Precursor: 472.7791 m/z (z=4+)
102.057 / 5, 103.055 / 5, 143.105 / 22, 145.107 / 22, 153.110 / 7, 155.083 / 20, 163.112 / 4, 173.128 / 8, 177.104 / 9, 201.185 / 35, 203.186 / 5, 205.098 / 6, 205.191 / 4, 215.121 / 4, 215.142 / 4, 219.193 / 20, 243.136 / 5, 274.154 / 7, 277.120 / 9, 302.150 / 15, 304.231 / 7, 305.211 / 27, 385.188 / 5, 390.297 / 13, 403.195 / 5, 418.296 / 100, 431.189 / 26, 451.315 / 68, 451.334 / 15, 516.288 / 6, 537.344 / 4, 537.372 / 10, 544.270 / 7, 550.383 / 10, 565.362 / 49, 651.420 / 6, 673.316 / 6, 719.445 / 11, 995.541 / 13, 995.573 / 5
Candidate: (+304.21)-LFPGFELETVK(+304.21) (0.99)
PTMs: an iTRAQ 8-plex tag on the N-terminus and an iTRAQ 8-plex tag on K11
Formula: C76[13C]14H142N18[15N]2O23
Precursor error: -5.0 ppm
Share of listed intensity explained: 56%
From protein: Asparagine synthetase [glutamine-hydrolyzing] (ASNS, A0ABI7WFS0)
Position in protein: 222-232
Residues the ladder does not order: P3-E6, L7-T9
Peak identities: internal-FPG at 302.15 | whole tag at 305.21 | a1 at 390.30 | b1 at 418.30 | internal-PGFE at 431.19 | y1 at 451.32 | a2 at 537.37 | internal-PGFEL at 544.27 | y2 at 550.38 | b2 at 565.36 | internal-PGFELE at 673.32 | b6 at 995.54

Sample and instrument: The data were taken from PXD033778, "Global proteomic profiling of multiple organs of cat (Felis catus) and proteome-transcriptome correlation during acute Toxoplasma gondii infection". Taxon: Felis catus. Digestion: trypsin. What were the spectra measured on? TripleTOF 5600.